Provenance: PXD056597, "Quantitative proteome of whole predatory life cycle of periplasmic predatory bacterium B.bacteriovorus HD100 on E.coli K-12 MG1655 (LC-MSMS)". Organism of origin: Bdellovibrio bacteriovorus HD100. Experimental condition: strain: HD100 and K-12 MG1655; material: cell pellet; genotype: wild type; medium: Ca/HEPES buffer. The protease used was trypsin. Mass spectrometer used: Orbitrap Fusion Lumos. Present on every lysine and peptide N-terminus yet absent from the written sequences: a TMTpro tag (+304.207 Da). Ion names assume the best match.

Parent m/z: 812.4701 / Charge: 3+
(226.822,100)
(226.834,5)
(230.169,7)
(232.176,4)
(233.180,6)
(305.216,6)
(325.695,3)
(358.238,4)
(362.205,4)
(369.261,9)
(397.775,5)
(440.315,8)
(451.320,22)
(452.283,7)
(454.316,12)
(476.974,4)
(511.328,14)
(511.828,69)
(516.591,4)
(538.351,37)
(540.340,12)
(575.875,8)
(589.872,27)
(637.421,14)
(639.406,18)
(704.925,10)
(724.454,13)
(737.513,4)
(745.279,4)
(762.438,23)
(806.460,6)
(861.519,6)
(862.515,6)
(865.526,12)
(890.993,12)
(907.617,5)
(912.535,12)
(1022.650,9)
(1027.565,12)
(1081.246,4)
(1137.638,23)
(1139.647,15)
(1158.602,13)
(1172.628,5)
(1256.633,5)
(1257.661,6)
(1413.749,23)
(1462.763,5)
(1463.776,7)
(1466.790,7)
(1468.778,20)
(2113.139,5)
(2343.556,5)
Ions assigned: intact tag = 305.216; b1++ = 369.261; b2++ = 397.775; y1 = 451.320; b3++ = 454.316; b4++ = 511.828; y2 = 538.351; b5++ = 540.340; b6++ = 589.872; y3 = 637.421; b7++ = 639.406; b8++ = 704.925; y4 = 724.454; b1 = 737.513; b9++ = 762.438; precursor-H2O+++ = 806.460; b12-H2O++ = 890.993; b3 = 907.617; y6 = 912.535; b4 = 1022.650; y7 = 1027.565; y8 = 1158.602; y9 = 1257.661; y11 = 1413.749
Suggested sequence: KGLDGVVMDTSSVSK (99%)
Modifications: only the fixed ones; Calculated mass: 2434.3923 Da; Intensity explained: 55%; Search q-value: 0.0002; From protein: Citrate synthase (cit, Q6MK98); Organism: Bdellovibrio bacteriovorus; Observed mass: 2434.388 Da; Residues whose order the peaks leave open: T10-S11